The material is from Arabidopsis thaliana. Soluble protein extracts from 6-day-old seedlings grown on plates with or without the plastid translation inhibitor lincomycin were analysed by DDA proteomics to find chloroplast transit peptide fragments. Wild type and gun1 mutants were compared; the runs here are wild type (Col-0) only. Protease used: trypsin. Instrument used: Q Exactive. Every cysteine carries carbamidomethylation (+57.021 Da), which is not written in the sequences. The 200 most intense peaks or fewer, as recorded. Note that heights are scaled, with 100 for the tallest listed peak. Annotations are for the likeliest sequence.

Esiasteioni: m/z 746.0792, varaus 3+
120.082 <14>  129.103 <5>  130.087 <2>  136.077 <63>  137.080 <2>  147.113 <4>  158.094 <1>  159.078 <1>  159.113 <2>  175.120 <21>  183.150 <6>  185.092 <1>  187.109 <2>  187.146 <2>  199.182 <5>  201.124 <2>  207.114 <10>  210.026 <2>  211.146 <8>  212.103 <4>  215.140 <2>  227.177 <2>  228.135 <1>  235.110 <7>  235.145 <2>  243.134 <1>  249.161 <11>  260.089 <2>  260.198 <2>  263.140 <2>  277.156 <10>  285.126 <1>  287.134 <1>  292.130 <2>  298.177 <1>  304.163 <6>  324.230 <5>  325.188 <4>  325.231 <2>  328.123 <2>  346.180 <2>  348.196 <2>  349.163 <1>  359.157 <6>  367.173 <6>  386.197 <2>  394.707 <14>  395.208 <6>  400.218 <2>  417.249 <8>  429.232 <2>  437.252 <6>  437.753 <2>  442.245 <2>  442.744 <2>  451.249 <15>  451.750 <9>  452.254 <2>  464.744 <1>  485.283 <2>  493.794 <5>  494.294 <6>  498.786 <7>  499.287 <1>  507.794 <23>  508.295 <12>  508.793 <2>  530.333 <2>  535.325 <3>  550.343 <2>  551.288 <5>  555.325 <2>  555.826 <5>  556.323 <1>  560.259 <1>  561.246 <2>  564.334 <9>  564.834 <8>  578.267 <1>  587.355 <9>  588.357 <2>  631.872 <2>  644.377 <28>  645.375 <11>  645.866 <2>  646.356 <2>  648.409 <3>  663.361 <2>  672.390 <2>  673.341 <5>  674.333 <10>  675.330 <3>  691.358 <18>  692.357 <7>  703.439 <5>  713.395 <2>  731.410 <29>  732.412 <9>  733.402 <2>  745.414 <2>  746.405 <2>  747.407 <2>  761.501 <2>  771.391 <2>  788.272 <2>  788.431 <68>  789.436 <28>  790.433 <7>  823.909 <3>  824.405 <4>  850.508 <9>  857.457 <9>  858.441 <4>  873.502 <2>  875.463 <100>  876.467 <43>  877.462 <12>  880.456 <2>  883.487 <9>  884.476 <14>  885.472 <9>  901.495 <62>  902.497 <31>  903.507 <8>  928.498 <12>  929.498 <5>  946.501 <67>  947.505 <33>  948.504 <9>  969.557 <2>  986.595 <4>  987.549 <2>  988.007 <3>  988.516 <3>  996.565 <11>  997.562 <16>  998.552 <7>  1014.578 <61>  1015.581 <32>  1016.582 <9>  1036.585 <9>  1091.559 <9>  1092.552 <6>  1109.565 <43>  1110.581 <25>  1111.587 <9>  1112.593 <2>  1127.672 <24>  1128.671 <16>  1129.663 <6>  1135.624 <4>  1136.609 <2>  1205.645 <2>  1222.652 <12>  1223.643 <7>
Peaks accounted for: y1 +R at 175.120; y2 +E at 304.163; y3 +L at 417.249; y4 +L at 530.333; y5 +G at 587.355; y6 +G at 644.377; y7 +S at 731.410; y8 +G at 788.431; y9 +S at 875.463; y10 +A at 946.501; y11 +Y at 1109.565; y12 +L at 1222.652; b3 +QTH at 367.173; b5 +PN at 578.267; b6 +L at 691.358; b6++ at 346.180; b7++ +P at 394.707; b8 +L at 901.495; b8++ at 451.249; b9 +I at 1014.578; b9++ at 507.794; b10 +L at 1127.672; b10++ at 564.334; b11++ +Y at 645.866; y1-NH3 at 158.094; y2-NH3 at 287.134; y3-NH3 at 400.218; y7-H2O at 713.395; y9-H2O at 857.457; y9-NH3 at 858.441; y9-H2O++ at 429.232; y10-H2O at 928.498; y10-H2O++ at 464.744; y11-H2O at 1091.559; b2-H2O at 212.103; b3-H2O at 349.163; b5-H2O at 560.259; b5-NH3 at 561.246; b6-H2O at 673.341; b6-NH3 at 674.333; b7-NH3++ at 386.197; b8-H2O at 883.487; b8-NH3 at 884.476; b8-H2O++ at 442.245; b9-H2O at 996.565; b9-NH3 at 997.562; b9-H2O++ at 498.786; b10-H2O++ at 555.325; b10-NH3++ at 555.826; a6 at 663.361; a8 at 873.502; internal-AS at 159.078; internal-LP-CO at 183.150; internal-LI-CO at 199.182; internal-YA-CO at 207.114; internal-LP at 211.146; internal-LE-CO at 215.140; internal-LI at 227.177; internal-NL at 228.135; internal-YA at 235.110; internal-LE at 243.134; internal-LY-CO at 249.161; internal-LY at 277.156; internal-LPL at 324.230; internal-PNL at 325.188; internal-LYA at 348.196; internal-PNLPL at 535.325; internal-PNLPLI at 648.409; imm Y at 136.077; imm Y iso1 at 137.080; internal-LPL iso1 at 325.231; b7++ iso1 at 395.208; b8-H2O++ iso1 at 442.744; b8++ iso1 at 451.750; b8++ iso2 at 452.254; b9-H2O++ iso1 at 499.287; b9++ iso1 at 508.295; b9++ iso2 at 508.793; b10-NH3++ iso1 at 556.323; b10++ iso1 at 564.834; y5 iso1 at 588.357; y6 iso1 at 645.375; b6-NH3 iso1 at 675.330; b6 iso1 at 692.357; y7 iso1 at 732.412; y8 iso1 at 789.436; y8 iso2 at 790.433; y9 iso1 at 876.467; b8-NH3 iso1 at 885.472; b8 iso1 at 902.497; b8 iso2 at 903.507; y10-H2O iso1 at 929.498; y10 iso1 at 947.505; y10 iso2 at 948.504; b9 iso1 at 1015.581; b9 iso2 at 1016.582; b10 iso1 at 1128.671
Shortlist:
* QTHPNLPLILYASGSGGLLER (prob. 99%)
Modified residues: none
Elemental formula: C100H162N28O30
Calculated mass: 2235.2012 Da
Mass error: +6.5 ppm
Bonds covered: 17 of 20
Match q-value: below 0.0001